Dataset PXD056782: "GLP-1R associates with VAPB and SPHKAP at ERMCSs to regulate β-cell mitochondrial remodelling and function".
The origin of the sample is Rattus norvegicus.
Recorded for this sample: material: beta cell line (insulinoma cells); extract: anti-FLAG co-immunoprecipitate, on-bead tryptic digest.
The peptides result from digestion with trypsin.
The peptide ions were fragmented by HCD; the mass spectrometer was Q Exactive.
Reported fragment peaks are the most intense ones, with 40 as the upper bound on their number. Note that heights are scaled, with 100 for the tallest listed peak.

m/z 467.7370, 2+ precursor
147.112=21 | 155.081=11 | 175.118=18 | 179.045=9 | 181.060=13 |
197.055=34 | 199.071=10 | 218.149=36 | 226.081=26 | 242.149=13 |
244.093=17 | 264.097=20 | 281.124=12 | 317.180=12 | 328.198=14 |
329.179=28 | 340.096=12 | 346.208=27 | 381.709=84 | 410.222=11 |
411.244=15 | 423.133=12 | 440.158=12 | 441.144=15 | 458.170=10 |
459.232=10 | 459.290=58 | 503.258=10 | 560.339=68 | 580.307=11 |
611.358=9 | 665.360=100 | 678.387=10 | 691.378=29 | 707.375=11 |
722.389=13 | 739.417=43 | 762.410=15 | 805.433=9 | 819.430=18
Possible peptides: {"ENMTLQAK": "99%"}
Modified residues: none; Mass error: +0.5 ppm; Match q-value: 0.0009; Source protein: DNA topoisomerase 2-alpha (Top2a, P41516); Species: Rattus norvegicus; Precursor neutral mass: 933.459 Da
Peak annotations: 147.11 y1 +K, 218.15 y2 +A, 346.21 y3 +Q, 459.29 y4 +L, 560.34 y5 +T, 691.38 y6 +M, 244.09 b2 +EN, 328.20 y3-H2O, 329.18 y3-NH3, 226.08 b2-H2O, 458.17 b4-H2O